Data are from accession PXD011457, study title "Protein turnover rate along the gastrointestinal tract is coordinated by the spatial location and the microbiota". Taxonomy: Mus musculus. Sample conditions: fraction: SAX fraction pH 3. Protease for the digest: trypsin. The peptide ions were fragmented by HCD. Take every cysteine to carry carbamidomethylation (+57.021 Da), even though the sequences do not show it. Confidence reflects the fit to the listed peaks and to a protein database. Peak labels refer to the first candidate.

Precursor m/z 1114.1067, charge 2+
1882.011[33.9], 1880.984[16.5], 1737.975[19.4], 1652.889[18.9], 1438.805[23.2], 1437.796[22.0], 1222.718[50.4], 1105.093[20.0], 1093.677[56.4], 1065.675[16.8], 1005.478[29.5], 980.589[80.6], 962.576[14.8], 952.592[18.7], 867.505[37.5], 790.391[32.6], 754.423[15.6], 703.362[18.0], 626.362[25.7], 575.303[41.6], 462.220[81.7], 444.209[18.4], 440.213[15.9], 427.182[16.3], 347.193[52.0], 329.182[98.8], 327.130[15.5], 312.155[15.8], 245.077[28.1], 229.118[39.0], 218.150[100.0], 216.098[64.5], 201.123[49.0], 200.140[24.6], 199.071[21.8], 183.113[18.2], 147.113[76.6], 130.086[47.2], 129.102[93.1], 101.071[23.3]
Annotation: {"218.150": "y2", "329.182": "y3-H2O", "129.102": "y1-H2O", "462.220": "y4", "980.589": "b9", "147.113": "y1", "216.098": "internal SQ", "1093.677": "b10", "347.193": "y3", "1222.718": "b11", "201.123": "a2", "130.086": "y1-NH3", "575.303": "y5", "229.118": "b2", "867.505": "b8", "790.391": "y7", "1005.478": "y9", "245.077": "internal DE", "626.362": "b6", "200.140": "y2-H2O", "101.071": "imm Q", "1438.805": "b13 M+1", "1437.796": "b13", "1105.093": "parent-H2O++", "1652.889": "b15", "952.592": "a9", "444.209": "y4-H2O", "703.362": "y6", "1065.675": "a10", "754.423": "b7", "962.576": "b9-H2O"}
Best candidate: EVAGLRQLLLESQSQLDEAK - high, 90%
Mods: none | Elemental formula: C95H163N27O34 | Calculated mass: 2226.1856 Da | Mass error: +6.0 ppm | Share of listed intensity explained: 88% | Bond coverage: 14 of 19 | Stretches of unproven order: E1-V2, A3-R6, S12-Q13